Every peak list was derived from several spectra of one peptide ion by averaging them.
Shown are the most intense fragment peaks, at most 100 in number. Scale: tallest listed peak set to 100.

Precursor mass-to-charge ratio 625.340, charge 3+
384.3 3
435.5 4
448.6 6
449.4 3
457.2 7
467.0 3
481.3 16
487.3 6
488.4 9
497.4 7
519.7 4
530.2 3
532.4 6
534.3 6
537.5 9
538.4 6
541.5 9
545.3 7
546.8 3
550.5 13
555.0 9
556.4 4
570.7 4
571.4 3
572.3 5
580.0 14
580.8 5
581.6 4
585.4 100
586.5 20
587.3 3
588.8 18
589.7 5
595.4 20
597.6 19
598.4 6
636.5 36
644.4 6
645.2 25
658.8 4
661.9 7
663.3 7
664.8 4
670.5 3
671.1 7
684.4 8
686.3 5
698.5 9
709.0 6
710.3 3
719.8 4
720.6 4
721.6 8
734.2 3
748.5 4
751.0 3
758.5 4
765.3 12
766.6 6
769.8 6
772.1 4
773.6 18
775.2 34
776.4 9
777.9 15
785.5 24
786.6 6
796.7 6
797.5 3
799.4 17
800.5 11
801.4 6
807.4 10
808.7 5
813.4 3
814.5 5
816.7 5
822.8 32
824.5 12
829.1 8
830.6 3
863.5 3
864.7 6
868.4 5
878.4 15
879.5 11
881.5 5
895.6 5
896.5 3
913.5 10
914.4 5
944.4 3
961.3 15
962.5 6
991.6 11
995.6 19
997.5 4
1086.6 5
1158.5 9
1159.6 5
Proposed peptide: LEYQQLWQSLPVEIK
How sure: 0.99
Other possibilities: none found
Mods: none | Calculated monoisotopic mass: 1872.9985 Da | Share of listed intensity explained: 40% | From protein: Importin subunit beta-1 (kap95, O13864) | Residues: 74-88
Peak assignments: y4 at 488.4, y5 at 585.4, y6 at 698.5, y7 at 785.5, y8 at 913.5, y9++ at 550.5, b4 at 534.3, b6 at 775.2, b7 at 961.3, b7++ at 481.3, b9++ at 588.8, b9-H2O at 1158.5, b9-H2O++ at 580.0, b10-H2O++ at 636.5, b10++ or b5-NH3 at 645.2, y5 13C at 586.5, y7 13C at 786.6, y8 13C at 914.4, b9-H2O 13C at 1159.6

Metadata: The sample was prepared from Schizosaccharomyces pombe. Note that fragmentation was by CID. Expect fragment mass errors of up to 0.5 m/z.